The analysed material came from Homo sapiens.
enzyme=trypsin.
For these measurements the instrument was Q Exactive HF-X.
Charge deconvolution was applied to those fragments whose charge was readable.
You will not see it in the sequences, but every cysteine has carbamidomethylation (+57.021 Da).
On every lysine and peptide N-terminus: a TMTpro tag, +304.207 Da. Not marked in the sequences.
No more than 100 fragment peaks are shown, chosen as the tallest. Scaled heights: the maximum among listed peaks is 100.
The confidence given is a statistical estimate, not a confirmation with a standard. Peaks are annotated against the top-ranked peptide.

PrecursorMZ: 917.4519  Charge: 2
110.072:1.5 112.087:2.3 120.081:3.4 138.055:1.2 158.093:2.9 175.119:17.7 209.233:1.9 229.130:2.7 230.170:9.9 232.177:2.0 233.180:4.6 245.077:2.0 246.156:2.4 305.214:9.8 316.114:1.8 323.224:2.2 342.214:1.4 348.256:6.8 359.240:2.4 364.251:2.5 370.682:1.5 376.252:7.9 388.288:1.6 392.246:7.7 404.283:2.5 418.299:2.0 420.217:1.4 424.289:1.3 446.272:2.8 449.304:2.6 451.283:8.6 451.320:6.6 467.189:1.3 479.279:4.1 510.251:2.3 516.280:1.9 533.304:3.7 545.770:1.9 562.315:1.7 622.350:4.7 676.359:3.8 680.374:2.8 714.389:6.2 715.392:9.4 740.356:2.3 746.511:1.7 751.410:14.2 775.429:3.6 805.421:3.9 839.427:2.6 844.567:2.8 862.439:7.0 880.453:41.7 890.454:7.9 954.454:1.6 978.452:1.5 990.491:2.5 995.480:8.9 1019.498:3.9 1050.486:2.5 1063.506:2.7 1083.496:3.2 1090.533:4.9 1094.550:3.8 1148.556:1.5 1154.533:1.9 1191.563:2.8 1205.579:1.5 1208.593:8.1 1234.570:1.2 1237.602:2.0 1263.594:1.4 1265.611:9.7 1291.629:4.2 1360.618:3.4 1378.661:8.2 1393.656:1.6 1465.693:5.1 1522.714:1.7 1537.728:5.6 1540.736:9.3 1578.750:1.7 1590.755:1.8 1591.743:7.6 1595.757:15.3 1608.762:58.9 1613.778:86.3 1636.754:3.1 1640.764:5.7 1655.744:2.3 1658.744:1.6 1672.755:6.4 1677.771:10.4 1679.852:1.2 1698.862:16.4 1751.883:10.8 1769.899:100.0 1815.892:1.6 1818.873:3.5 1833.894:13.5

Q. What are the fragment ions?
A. imm R-NH3 112.087 | imm F 120.081 | y1-NH3 158.093 | y1 175.119 | y2-NH3 229.130 | y2 246.156 | cleaved tag 305.214 | DEA internal 316.114 | y3-NH3 342.214 | y3 359.240 | a1 364.251 | b1 392.246 | y4 446.272 | a2 451.283 | b2 479.279 | y5-NH3 516.280 | y5 533.304 | b3-CH4SO 562.315 | b4-CH4SO 676.359 | y6 680.374 | b4 740.356 | y7 751.410 | b5-CH4SO 775.429 | b5 839.427 | y8-H2O 862.439 | y8 880.453 | b6-CH4SO 890.454 | b6 954.454 | y9-NH3 978.452 | y9 995.480 | b7-CH4SO 1019.498 | b7 1083.496 | b8-CH4SO 1090.533 | y10 1094.550 | b8 1154.533 | y11-NH3 1191.563 | y11 1208.593 | b9-CH4SO 1237.602 | y12-CH4SO 1291.629 | y13-CH4SO 1378.661 | prec 1833.894

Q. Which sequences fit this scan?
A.
1. SSM[+15.9949]NVDEAFSSLAR (0.99)

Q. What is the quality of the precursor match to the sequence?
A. The m/z calculates to 917.4522, so the error is -0.4 ppm.

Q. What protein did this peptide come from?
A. Ras-related protein Rab-13 (RAB13, P51153), residues 154 to 167.

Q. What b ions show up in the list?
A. b1, b2, b4, b5, b6, b7 and b8.